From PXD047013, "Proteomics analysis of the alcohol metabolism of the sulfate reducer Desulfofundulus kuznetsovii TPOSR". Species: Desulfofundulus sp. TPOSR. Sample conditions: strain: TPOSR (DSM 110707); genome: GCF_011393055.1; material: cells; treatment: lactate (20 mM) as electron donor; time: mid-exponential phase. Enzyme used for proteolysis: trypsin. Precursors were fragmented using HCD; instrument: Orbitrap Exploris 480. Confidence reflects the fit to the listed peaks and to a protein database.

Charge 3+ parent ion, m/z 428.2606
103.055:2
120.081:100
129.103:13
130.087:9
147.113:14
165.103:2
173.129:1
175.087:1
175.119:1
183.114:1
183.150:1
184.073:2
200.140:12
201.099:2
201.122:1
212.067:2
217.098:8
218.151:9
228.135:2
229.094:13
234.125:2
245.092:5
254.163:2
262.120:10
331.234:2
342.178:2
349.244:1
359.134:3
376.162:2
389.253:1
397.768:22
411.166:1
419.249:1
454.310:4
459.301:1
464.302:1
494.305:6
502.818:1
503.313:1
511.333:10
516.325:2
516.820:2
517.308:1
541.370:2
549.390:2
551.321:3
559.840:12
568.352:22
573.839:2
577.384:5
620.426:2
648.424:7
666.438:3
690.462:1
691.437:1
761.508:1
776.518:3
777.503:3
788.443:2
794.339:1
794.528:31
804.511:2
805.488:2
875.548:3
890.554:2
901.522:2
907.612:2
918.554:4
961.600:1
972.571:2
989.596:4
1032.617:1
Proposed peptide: FNNIPRPLLAK (confidence 0.99)
Modified residues: none
Monoisotopic mass: 1281.7557 Da
Share of listed intensity explained: 80%
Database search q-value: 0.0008
From protein: DRTGG domain-containing protein (SAMN02745219_01242, A0A1M6EMC6)
Protein positions: 167-177
Precursor neutral mass: 1281.760 Da
Peptide ends: one end was not made by the enzyme
Residues the ladder does not order: P7-L8
Assignments: 120.081 [immonium F], 129.103 [y1-H2O], 130.087 [y1-NH3], 147.113 [y1], 200.140 [y2-H2O], 201.099 [internal-NN-CO], 201.122 [y2-NH3], 218.151 [y2], 228.135 [internal-NI], 229.094 [internal-NN], 234.125 [a2], 245.092 [b2-NH3], 254.163 [internal-PR], 262.120 [b2], 331.234 [y3], 342.178 [internal-NNI], 349.244 [y6²⁺], 359.134 [b3-NH3], 376.162 [b3], 389.253 [y7-NH3²⁺], 397.768 [y7²⁺], 454.310 [y8²⁺], 464.302 [internal-IPRP], 502.818 [y9-NH3²⁺], 511.333 [y9²⁺], 541.370 [y5], 559.840 [y10-NH3²⁺], 568.352 [y10²⁺], 577.384 [internal-PRPLL], 648.424 [internal-PRPLLA], 777.503 [y7-NH3], 794.528 [y7], 907.612 [y8]